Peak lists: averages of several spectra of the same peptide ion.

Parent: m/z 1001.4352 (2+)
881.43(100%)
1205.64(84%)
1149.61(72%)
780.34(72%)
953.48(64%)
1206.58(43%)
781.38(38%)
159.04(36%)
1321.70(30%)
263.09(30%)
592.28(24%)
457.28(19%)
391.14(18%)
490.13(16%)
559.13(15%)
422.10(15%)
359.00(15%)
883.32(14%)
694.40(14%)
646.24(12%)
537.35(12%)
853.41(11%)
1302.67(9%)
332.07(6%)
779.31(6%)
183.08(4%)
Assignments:
391.14 y3
592.28 y5
780.34 y7
881.43 y8
1205.64 y12
159.04 b2
1302.67 y13-H2O
490.13 b5-H2O
779.31 b8-H2O
781.38 y7 iso1
1206.58 y12 iso1
Best match: SAFDSSSN(deam)GPVATSTNSESR, probability 0.45 / SAFDSSSNGPVATSTN(deam)SESR, probability 0.45
Too few site-determining ions to place the modification firmly.

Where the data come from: The specimen is from Zea mays. Fragmentation was carried out by HCD. Fragments were measured at unit resolution, so match them within 0.5 m/z.